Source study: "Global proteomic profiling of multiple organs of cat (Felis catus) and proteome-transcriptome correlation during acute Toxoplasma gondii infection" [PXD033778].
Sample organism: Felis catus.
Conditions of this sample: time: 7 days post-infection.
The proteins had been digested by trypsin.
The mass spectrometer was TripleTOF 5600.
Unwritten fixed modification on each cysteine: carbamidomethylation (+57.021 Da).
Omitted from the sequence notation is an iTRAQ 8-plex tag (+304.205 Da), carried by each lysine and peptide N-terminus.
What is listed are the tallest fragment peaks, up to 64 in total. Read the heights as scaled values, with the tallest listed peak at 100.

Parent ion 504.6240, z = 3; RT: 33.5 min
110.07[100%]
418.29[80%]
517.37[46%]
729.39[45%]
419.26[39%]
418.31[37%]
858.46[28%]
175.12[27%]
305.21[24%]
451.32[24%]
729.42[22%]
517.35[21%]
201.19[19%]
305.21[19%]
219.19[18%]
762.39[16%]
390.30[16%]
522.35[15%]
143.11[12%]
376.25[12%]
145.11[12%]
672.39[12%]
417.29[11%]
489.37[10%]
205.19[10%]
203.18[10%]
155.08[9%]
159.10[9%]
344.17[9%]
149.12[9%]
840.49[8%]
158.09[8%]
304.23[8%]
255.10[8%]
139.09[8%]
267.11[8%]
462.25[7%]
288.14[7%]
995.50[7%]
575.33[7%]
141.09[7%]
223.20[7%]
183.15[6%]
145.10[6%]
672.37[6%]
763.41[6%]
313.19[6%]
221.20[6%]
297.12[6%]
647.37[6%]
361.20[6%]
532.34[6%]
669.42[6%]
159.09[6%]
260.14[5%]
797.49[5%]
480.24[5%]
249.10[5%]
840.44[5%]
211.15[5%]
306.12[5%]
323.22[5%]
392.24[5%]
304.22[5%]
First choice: LVHEGPLTWR
Reliability: almost certain
Elemental formula: C63[13C]7H110N19[15N]O17
Share of listed intensity explained: 50%
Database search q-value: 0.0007
Annotation:
110.07[100%] <H immonium>
418.29[80%] <b1>
517.37[46%] <b2>
729.39[45%] <unassigned>
419.26[39%] <unassigned>
418.31[37%] <unassigned>
858.46[28%] <y7>
175.12[27%] <y1>
305.21[24%] <unassigned>
451.32[24%] <unassigned>
729.42[22%] <y6>
517.35[21%] <unassigned>
201.19[19%] <unassigned>
305.21[19%] <intact tag>
219.19[18%] <unassigned>
762.39[16%] <unassigned>
390.30[16%] <a1>
522.35[15%] <unassigned>
143.11[12%] <unassigned>
376.25[12%] <unassigned>
145.11[12%] <unassigned>
672.39[12%] <y5>
417.29[11%] <unassigned>
489.37[10%] <a2>
205.19[10%] <unassigned>
203.18[10%] <unassigned>
155.08[9%] <int(GP)>
159.10[9%] <unassigned>
344.17[9%] <y2-NH3>
149.12[9%] <unassigned>
840.49[8%] <b5>
158.09[8%] <y1-NH3>
304.23[8%] <unassigned>
255.10[8%] <unassigned>
139.09[8%] <unassigned>
267.11[8%] <int(HE)>
462.25[7%] <y3>
288.14[7%] <int(TW)>
995.50[7%] <y8>
575.33[7%] <y4>
141.09[7%] <unassigned>
223.20[7%] <unassigned>
183.15[6%] <unassigned>
145.10[6%] <unassigned>
672.37[6%] <unassigned>
763.41[6%] <unassigned>
313.19[6%] <unassigned>
221.20[6%] <unassigned>
297.12[6%] <unassigned>
647.37[6%] <unassigned>
361.20[6%] <y2>
532.34[6%] <unassigned>
669.42[6%] <unassigned>
159.09[6%] <W immonium>
260.14[5%] <int(TW-CO)>
797.49[5%] <unassigned>
480.24[5%] <unassigned>
249.10[5%] <int(HE-H2O)>
840.44[5%] <y7-H2O>
211.15[5%] <unassigned>
306.12[5%] <unassigned>
323.22[5%] <unassigned>
392.24[5%] <b4 2+>
304.22[5%] <unassigned>